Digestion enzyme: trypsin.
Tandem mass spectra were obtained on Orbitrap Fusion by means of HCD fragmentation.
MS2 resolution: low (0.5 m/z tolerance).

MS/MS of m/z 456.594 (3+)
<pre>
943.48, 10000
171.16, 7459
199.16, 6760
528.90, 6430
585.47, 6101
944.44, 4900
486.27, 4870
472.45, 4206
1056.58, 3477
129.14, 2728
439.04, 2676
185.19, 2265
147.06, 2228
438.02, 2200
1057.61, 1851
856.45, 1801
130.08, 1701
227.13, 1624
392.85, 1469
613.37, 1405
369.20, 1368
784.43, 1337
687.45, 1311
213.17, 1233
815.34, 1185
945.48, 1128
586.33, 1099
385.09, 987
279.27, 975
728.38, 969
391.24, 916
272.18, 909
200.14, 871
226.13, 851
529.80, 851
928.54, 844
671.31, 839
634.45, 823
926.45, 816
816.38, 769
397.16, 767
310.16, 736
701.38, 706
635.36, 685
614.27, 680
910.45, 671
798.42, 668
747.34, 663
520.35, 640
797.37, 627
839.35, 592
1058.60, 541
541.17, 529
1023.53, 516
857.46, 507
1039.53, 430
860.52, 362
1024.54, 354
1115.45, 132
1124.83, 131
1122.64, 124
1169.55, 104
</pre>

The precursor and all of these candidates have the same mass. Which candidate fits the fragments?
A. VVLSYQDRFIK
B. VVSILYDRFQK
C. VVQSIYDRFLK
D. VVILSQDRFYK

D
Compare the matched b and y ions: 7 for A, 6 for B, 5 for C and 15 for D.

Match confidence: near certain, 99%
Assignments: {"y1-H2O": 129.14, "y1": 147.06, "a2": 171.16, "b2": 199.16, "b4 2+": 213.17, "y2": 310.16, "b7-H2O 2+": 369.20, "y7 2+": 472.45, "y8 2+": 528.90, "y9 2+": 585.47, "y4": 613.37, "y4 M+1": 614.27, "y5": 728.38, "y6-NH3": 839.35, "y6": 856.45, "y6 M+1": 857.46, "y7-NH3": 926.45, "y7": 943.48, "y7 M+1": 944.44, "y8-NH3": 1039.53, "y8": 1056.58, "y8 M+1": 1057.61, "y9": 1169.55}